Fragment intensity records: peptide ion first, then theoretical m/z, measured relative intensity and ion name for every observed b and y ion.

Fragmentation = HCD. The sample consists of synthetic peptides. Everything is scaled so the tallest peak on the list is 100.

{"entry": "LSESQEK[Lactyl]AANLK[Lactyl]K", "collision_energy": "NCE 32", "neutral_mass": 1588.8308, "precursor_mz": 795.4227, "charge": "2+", "peak_mz": [147.113,201.123,330.166,347.229,417.198,460.313,545.257,574.356,645.393,695.365,716.430,722.370,874.415,916.546,1016.490,1045.589,1130.532,1173.647,1243.616,1260.679,1389.722], "int": [87.3,70.6,24.0,100.0,14.1,35.8,48.2,57.2,98.6,9.4,91.8,2.0,30.8,63.3,5.9,57.5,2.6,9.8,8.4,11.5,8.7], "label": ["y1","b2","b3","y2","b4","y3","b5","y4","y5","y11 2+","y6","b12 2+","b7","y7","b9","y8","b10","y9","b11","y10","y11"]}

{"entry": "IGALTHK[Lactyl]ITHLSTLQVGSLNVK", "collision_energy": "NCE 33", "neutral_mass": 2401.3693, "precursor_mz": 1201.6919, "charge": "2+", "peak_mz": [147.113,360.224,617.362,716.430,793.457,844.489,906.541,1145.652], "int": [50.5,57.3,100.0,66.5,89.5,88.7,60.0,72.6], "label": ["y1","y3","y6","y7","b7","y8","b8","y11"]}

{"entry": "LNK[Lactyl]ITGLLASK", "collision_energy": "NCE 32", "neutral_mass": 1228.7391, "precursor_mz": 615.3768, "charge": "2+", "peak_mz": [147.113,228.134,234.145,305.182,350.205,418.266,428.250,501.813,531.350,541.334,558.835,588.372,642.382,689.419,699.404,802.503,925.572,1002.619,1116.662], "int": [47.1,37.5,27.8,30.9,3.3,21.3,80.0,8.1,6.4,6.6,4.9,16.7,1.9,100.0,7.6,81.4,1.3,29.7,9.0], "label": ["y1","b2","y2","y3","b6 2+","y4","b3","y9 2+","y5","b4","y10 2+","y6","b5","y7","b6","y8","b8","y9","y10"]}

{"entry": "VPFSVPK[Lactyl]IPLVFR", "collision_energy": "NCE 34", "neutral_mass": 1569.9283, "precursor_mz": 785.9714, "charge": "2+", "peak_mz": [175.119,197.128,322.187,344.197,431.229,521.326,530.297,614.377,631.393,744.477,944.593,1041.646,1140.714,1227.746,1374.814], "int": [22.9,11.3,1.6,3.3,13.2,8.7,2.6,3.4,12.2,3.7,2.9,100.0,6.9,13.8,10.8], "label": ["y1","b2","y2","b3","b4","y8 2+","b5","y10 2+","y5","y6","y7","y8","y9","y10","y11"]}

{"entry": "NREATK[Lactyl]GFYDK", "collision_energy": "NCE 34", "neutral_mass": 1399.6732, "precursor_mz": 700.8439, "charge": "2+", "peak_mz": [147.113,262.140,425.203,572.271,572.279,627.791,629.293,772.395,829.409,829.416,930.457,976.485,1001.494,1130.536,1139.548,1254.575], "int": [68.8,63.6,35.4,59.0,59.0,100.0,9.9,21.9,78.8,78.8,10.6,50.3,9.7,9.5,33.1,66.8], "label": ["y1","y2","y3","y4","b5","b10 2+","y5","b6","y6","b7","y7","b8","y8","y9","b9","b10"]}

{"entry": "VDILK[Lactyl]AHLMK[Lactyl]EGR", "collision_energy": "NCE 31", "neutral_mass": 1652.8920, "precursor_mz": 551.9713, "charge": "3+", "peak_mz": [175.119,215.103,232.140,321.197,328.187,361.183,425.245,441.271,471.745,507.263,561.299,607.322,641.387,647.365,663.864,692.340,720.406,740.397,777.919,805.424,849.483,942.483,1013.520,1213.636,1326.720], "int": [15.9,52.5,21.1,0.6,12.1,12.0,1.0,2.3,31.6,23.3,15.4,73.3,0.9,1.3,100.0,47.4,47.3,1.1,75.0,31.5,1.9,29.0,43.1,11.0,4.1], "label": ["y1","b2","y2","b5 2+","b3","y3","b7 2+","b4","y7 2+","y8 2+","y4","y9 2+","b5","b10 2+","y10 2+","y5","y11 2+","b12 2+","y12 2+","y6","b7","y7","y8","y9","y10"]}

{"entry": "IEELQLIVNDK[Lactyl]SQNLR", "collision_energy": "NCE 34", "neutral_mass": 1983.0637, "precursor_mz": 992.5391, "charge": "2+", "peak_mz": [175.119,243.134,288.203,372.177,402.246,485.261,530.305,613.319,617.337,726.403,817.453,839.487,932.480,938.556,1046.522,1145.591,1167.626,1258.675,1371.759,1499.818,1612.902,1741.944], "int": [11.9,31.8,4.6,46.8,5.1,13.3,4.7,16.8,13.3,12.7,33.1,2.2,15.2,0.6,62.2,100.0,0.7,72.3,48.7,20.4,4.5,2.2], "label": ["y1","b2","y2","b3","y3","b4","y4","b5","y5","b6","y6","b7","y7","b8","y8","y9","b10","y10","y11","y12","y13","y14"]}

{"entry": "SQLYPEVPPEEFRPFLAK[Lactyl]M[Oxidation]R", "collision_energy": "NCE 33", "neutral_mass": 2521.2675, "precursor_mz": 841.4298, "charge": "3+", "peak_mz": [175.119,216.098,329.182,492.245,627.345,804.914,817.409,853.440,902.974,908.949,950.513,965.491,967.496,1016.022,1097.554,1154.096], "int": [22.9,100.0,47.5,4.0,2.0,2.2,3.1,19.6,8.0,2.3,4.1,2.7,2.9,49.1,7.2,6.9], "label": ["y1","b2","b3","b4","y9 2+","y12 2+","b7","y13 2+","y14 2+","b15 2+","y7","b16 2+","y15 2+","y16 2+","y17 2+","y18 2+"]}

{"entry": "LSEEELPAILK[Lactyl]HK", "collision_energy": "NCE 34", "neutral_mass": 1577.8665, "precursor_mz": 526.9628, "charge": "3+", "peak_mz": [147.113,201.123,284.172,330.166,355.732,391.250,439.777,459.209,484.288,496.319,588.251,597.372,625.361,701.335,710.456,733.398,781.493,878.546,991.630,1120.672,1249.715], "int": [4.5,14.4,13.2,2.1,1.8,1.4,38.2,2.0,14.9,7.1,5.5,21.4,2.4,2.9,14.6,1.6,12.5,100.0,9.5,4.7,3.0], "label": ["y1","b2","y2","b3","y5 2+","y6 2+","y7 2+","b4","y3","y8 2+","b5","y4","y10 2+","b6","y5","y12 2+","y6","y7","y8","y9","y10"]}